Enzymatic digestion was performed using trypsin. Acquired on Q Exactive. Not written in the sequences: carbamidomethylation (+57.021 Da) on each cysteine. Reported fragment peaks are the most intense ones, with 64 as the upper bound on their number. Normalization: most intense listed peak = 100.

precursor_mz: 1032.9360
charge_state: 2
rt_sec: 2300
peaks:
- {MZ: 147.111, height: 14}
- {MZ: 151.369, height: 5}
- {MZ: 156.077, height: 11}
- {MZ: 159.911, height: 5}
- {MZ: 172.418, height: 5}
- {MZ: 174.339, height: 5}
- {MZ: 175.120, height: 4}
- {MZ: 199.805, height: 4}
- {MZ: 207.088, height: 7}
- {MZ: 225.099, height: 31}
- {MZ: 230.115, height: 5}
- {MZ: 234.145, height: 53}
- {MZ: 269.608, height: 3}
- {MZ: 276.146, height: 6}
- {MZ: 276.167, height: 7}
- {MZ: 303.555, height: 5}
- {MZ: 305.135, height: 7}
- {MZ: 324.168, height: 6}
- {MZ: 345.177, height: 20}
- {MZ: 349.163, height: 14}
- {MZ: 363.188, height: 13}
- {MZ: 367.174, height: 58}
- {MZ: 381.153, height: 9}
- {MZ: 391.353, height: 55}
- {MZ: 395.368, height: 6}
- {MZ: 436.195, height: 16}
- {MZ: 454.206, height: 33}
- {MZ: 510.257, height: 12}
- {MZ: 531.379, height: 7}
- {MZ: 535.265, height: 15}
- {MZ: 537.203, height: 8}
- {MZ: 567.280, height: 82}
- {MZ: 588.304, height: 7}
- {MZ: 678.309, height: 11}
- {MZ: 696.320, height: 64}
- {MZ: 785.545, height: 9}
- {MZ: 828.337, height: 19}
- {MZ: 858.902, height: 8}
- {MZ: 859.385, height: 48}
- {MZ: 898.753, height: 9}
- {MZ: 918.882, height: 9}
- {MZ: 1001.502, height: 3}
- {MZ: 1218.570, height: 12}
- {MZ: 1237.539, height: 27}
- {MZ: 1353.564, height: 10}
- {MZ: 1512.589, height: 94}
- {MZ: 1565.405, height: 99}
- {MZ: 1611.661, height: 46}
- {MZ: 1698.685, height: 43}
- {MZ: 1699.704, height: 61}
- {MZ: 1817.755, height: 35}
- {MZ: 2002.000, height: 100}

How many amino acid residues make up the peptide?
A total of 17 residues.

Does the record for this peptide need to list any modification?
Modifications to report: none.

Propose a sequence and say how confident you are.
TQHSVCDYNTYEGFESK 0.99

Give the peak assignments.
{"1512.59": "y12", "567.28": "y5", "696.32": "y6", "367.17": "b3", "234.15": "y2", "859.39": "y7", "1611.66": "y13", "1698.69": "y14", "1817.76": "y15-H2O", "454.21": "b4", "225.10": "int. HS", "1237.54": "y10", "345.18": "y3-H2O", "828.34": "b7", "436.20": "b4-H2O", "535.27": "b5-H2O", "147.11": "y1", "349.16": "b3-H2O", "363.19": "y3", "510.26": "y4", "678.31": "y6-H2O", "207.09": "int. HS-H2O", "324.17": "int. HSV", "230.12": "b2"}

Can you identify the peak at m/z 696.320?
You are looking at y6 at m/z 696.320, which corresponds to the last 6 residues (EGFESK), charge 1+.

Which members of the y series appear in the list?
y1, y2, y3, y4, y5, y6, y7, y10, y12, y13 and y14.

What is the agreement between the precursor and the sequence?
Calc. m/z 1032.9338, error +2.1 ppm.